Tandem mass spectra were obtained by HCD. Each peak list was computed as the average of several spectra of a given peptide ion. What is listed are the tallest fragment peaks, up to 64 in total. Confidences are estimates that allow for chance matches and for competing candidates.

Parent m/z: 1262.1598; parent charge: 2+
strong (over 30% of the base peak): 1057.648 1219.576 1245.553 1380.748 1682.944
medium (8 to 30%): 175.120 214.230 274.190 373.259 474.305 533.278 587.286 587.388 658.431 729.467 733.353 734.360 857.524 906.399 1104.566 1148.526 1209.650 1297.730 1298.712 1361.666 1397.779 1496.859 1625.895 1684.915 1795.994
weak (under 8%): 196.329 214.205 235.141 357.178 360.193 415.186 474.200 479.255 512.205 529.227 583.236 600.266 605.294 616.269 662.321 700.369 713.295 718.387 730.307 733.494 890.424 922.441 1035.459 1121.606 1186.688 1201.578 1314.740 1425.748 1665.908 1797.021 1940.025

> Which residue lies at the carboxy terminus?
R (arginine).

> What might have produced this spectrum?
LTYTGSLGEVM(cam)QESIQAALTVVR (strong)

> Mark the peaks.
175.120 y1, 274.190 y2, 360.193 b3-H2O, 373.259 y3, 474.200 int(GEVM(cam)), 474.305 y4, 479.255 b4, 587.388 y5, 605.294 b6-H2O, 658.431 y6, 718.387 b7-H2O, 729.467 y7, 857.524 y8, 922.441 b9, 1057.648 y10, 1186.688 y11, 1297.730 y12-NH3, 1298.712 y12-NH3 M+1, 1314.740 y12

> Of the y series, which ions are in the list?
y1, y2, y3, y4, y5, y6, y7, y8, y10, y11 and y12.

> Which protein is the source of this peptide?
Lon protease (lon, P0A9M0), residues 624 to 646.

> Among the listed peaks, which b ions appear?
b4 and b9.